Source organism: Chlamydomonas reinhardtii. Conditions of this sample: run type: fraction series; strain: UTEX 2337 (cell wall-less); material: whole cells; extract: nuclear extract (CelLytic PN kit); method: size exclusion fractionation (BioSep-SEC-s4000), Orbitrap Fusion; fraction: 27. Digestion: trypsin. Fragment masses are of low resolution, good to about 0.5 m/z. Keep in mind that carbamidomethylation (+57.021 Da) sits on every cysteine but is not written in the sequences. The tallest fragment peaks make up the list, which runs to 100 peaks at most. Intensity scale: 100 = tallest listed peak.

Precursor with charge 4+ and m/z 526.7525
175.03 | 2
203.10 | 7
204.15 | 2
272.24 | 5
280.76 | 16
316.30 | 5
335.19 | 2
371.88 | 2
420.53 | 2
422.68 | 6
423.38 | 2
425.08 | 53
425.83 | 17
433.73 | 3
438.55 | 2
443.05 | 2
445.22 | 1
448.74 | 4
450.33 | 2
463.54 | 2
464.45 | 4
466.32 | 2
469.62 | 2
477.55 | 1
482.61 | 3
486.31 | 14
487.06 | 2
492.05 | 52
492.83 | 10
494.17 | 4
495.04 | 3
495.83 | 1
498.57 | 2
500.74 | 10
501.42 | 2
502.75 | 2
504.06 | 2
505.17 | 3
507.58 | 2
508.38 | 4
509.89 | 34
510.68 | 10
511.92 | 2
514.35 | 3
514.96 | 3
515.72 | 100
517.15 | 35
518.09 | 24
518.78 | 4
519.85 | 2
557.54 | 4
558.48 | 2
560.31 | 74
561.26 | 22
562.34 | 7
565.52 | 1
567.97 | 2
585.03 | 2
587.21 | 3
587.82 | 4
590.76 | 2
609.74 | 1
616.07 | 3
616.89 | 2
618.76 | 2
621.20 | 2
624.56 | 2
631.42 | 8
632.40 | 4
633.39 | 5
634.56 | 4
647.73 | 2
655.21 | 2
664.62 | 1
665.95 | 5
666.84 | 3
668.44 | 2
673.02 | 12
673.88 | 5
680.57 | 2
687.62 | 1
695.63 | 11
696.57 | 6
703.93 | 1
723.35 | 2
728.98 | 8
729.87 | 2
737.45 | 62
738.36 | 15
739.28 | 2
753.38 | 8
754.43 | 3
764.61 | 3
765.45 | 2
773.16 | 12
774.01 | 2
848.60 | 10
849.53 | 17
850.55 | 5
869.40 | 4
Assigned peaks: b2+ = 203.10, y5++ = 280.76, b15+++ = 492.05, b16+++ = 515.72, y5+ = 560.31, y5+ 13C = 561.26, y6+ = 631.42, y6+ 13C = 632.40, b14++ = 673.02, b8+ or b15++ = 737.45, b16++ = 773.16
Candidates:
* SDHAAAALHALDGNEAPQMGK (prob. 99%)
Theoretical neutral mass: 2102.9804 Da
Intensity explained: 44%
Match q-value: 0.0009
Protein match: Uncharacterized protein (CHLRE_01g038850v5, A0A2K3E781)
Order taken from the database: S1-D2, H3-N14, P17-K21